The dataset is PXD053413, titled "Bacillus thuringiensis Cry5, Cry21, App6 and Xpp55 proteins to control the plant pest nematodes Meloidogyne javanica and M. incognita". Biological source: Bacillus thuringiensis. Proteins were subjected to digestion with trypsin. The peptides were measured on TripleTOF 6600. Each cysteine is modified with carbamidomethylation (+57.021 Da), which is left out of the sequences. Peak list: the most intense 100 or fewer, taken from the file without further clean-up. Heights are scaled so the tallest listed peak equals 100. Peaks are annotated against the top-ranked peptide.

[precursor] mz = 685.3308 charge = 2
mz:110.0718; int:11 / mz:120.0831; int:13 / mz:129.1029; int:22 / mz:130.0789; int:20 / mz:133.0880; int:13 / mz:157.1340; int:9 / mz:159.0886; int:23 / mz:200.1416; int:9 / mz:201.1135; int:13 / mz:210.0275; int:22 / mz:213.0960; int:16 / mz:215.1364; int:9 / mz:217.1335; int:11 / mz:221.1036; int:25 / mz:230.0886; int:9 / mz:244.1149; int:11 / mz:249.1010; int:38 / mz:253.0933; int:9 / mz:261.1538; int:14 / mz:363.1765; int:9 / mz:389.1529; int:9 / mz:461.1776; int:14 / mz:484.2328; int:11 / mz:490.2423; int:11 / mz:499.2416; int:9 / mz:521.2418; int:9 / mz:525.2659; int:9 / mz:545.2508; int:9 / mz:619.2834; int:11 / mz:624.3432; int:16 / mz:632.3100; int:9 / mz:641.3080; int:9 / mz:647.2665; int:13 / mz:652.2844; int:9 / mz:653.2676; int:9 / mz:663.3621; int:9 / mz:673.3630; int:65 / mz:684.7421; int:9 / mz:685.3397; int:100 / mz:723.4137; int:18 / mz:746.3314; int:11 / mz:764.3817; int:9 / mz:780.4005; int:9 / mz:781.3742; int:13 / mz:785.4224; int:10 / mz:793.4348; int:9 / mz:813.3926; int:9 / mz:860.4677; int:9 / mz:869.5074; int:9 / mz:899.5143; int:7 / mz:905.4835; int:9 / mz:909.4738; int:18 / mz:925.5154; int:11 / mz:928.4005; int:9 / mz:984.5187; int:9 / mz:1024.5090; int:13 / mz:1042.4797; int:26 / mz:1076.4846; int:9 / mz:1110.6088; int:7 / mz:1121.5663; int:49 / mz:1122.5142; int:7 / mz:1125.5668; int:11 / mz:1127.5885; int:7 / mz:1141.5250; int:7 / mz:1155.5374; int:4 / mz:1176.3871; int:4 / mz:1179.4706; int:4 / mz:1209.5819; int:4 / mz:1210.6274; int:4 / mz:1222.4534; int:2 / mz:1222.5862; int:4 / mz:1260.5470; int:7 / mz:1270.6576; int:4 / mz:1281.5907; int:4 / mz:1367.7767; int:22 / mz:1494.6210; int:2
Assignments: [(261.1538, "y3 +GGK"), (525.2659, "y5 +TY"), (624.3432, "y6 +V"), (723.4137, "y7 +V"), (909.4738, "y8 +W"), (1024.5090, "y9 +D"), (1121.5663, "y10 +P"), (249.1010, "b2 +[-17.0265]-QH"), (461.1776, "b4 +PD"), (647.2665, "b5 +W"), (746.3314, "b6 +V"), (129.1029, "y1-H2O"), (221.1036, "a2"), (110.0718, "H immonium")]
Possible identities: {"[-17.0265]-QHPDWVVTYGGK": "firm, 99%"}
PTMs: cyclisation to pyroglutamate on the N-terminus; Mass error: +0.6 ppm; Intensity explained: 27%; Bonds covered: 7 of 11; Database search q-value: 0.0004; Neutral mass: 1368.647 Da; Stretches of unproven order: Q1-H2, T8-Y9, G10-K12